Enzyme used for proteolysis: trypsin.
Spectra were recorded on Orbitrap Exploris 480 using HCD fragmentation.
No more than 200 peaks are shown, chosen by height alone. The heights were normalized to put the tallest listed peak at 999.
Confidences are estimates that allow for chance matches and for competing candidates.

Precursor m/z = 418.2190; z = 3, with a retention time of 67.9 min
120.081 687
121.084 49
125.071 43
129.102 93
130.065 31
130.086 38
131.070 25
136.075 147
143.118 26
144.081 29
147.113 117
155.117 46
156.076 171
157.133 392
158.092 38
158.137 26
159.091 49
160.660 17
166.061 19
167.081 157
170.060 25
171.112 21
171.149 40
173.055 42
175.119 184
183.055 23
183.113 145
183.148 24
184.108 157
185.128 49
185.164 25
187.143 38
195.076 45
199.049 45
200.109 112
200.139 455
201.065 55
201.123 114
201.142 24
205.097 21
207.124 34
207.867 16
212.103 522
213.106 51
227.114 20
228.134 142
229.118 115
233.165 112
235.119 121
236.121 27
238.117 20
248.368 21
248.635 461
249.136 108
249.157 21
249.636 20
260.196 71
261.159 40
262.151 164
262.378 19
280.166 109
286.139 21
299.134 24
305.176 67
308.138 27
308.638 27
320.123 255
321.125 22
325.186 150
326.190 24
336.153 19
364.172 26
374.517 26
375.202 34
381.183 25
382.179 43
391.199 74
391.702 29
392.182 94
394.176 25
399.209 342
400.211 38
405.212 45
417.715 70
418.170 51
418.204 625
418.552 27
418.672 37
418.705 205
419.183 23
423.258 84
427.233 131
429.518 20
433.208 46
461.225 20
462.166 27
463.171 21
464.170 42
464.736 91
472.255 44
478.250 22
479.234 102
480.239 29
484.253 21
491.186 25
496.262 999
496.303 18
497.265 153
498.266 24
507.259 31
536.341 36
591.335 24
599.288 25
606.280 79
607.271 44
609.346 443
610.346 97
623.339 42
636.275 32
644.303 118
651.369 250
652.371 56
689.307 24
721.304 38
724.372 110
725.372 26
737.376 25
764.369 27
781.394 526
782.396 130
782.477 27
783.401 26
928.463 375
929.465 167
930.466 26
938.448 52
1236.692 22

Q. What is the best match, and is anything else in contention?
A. PNLFGDLPHSR - 99%

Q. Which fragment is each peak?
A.
imm F 120.081
imm F isotope 121.084
y1-NH3+ 158.092
internal GD 173.055
y1+ 175.119
a2+ 184.108
b2-NH3+ 195.076
y3++ 200.109
internal NL-CO 200.139
internal DL-CO 201.123
internal NL-CO isotope 201.142
internal FG 205.097
internal PH-CO 207.124
b2+ 212.103
b2+ isotope 213.106
internal NL 228.134
internal DL 229.118
internal LF-CO 233.165
internal PH 235.119
internal PH isotope 236.121
y4++ 248.635
y4++ isotope 249.136
y4++ 2nd isotope 249.636
internal LF 261.159
y2+ 262.151
internal GDL 286.139
y5++ 305.176
internal FGD 320.123
internal FGD isotope 321.125
b3+ 325.186
b3+ isotope 326.190
internal NLF 375.202
y3-NH3+ 382.179
y7++ 391.199
y7++ isotope 391.702
y3+ 399.209
y3+ isotope 400.211
internal LFGD 433.208
y8++ 464.736
b4+ 472.255
y4-H2O+ 478.250
y4-NH3+ 479.234
y4-NH3+ isotope 480.239
y4+ 496.262
y4+ isotope 497.265
y4+ 2nd isotope 498.266
y5-H2O+ 591.335
y5+ 609.346
y5+ isotope 610.346
b6+ 644.303
y6+ 724.372
y6+ isotope 725.372
y7-NH3+ 764.369
y7+ 781.394
y7+ isotope 782.396
y7+ 2nd isotope 783.401
y8+ 928.463
y8+ isotope 929.465
y8+ 2nd isotope 930.466

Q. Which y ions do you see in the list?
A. y1, y2, y3, y4, y5, y6, y7 and y8.

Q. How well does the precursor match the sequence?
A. The mass error is -0.7 ppm, as the calculated m/z is 418.2193.